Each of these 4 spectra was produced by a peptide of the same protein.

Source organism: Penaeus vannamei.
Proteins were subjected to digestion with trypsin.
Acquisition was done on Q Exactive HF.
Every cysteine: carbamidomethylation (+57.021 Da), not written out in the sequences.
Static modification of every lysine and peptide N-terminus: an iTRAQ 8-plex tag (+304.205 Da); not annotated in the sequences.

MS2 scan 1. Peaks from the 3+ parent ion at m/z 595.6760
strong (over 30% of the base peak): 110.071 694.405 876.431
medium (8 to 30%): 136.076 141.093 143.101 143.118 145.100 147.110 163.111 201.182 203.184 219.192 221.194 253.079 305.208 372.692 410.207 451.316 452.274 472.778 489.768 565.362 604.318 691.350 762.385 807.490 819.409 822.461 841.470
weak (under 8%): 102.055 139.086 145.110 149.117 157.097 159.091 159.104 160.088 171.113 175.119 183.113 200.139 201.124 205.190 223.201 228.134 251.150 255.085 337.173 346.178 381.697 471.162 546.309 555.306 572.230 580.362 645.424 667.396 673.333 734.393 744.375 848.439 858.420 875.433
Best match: FIEIHFNEK [0.99]
Fragment annotation:
451.316  y1
580.362  y2
841.470  y4
489.768  y5 2+
565.362  b2
694.405  b3
807.490  b4
472.778  b5 2+
546.309  b6 2+
102.055  Imm-E
110.071  Imm-H

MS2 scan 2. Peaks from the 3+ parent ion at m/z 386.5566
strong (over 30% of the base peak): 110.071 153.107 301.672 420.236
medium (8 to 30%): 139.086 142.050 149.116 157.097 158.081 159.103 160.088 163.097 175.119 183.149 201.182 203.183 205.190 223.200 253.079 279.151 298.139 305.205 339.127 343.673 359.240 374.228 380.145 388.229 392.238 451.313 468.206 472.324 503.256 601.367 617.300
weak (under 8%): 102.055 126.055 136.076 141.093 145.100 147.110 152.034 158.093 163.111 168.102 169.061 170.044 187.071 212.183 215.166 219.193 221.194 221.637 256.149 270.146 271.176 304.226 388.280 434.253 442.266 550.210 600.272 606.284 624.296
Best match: DHELALR [0.98]
Fragment annotation:
175.119  y1
359.240  y3
472.324  y4
601.367  y5
420.236  b1
279.151  b2 2+
343.673  b3 2+
158.093  y1-NH3
271.176  y2-NH3
270.146  b2-H2O 2+
102.055  Imm-E
110.071  Imm-H

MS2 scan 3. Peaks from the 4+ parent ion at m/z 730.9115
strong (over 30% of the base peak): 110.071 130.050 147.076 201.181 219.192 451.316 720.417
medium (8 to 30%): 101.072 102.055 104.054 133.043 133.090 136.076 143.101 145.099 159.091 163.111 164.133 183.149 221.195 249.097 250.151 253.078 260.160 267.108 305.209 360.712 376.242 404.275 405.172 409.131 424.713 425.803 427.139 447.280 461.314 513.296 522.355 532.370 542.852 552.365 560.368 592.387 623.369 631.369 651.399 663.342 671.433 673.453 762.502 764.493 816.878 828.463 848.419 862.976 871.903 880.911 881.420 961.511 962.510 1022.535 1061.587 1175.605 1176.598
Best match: KIAYVDNQDCIDLIEAK [0.99]
Fragment annotation:
451.316  y1
522.355  y2
651.399  y3
425.803  b2 2+
461.314  b3 2+
542.852  b4 2+
592.387  b5 2+
828.463  b9 2+
1022.535  b12 2+
101.072  Imm-Q
102.055  Imm-E
133.043  Imm-C(cam)
136.076  Imm-Y

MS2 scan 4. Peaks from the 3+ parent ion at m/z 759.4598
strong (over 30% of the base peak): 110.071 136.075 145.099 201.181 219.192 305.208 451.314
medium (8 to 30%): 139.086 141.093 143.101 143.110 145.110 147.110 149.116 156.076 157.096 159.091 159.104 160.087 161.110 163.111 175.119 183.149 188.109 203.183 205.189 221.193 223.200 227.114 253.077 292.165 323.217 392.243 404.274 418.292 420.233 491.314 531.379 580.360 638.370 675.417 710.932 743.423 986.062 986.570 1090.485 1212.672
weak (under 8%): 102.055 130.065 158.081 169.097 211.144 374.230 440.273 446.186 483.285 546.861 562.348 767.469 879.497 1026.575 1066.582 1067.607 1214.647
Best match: ILKEEQALYEK [0.99]
Fragment annotation:
451.314  y1
580.360  y2
743.423  y3
418.292  b1
531.379  b2
546.861  b4 2+
675.417  b6 2+
710.932  b7 2+
767.469  b8 2+
562.348  y2-H2O
102.055  Imm-E
136.075  Imm-Y

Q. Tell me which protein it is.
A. Myosin heavy chain 95F (C7M84_004924, A0A3R7N3Q3).

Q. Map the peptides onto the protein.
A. FIEIHFNEK (210-218), ILKEEQALYEK (490-500), KIAYVDNQDCIDLIEAK (507-523), DHELALR (979-985).

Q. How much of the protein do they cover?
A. Sequence coverage: 44/1082 residues, 4%.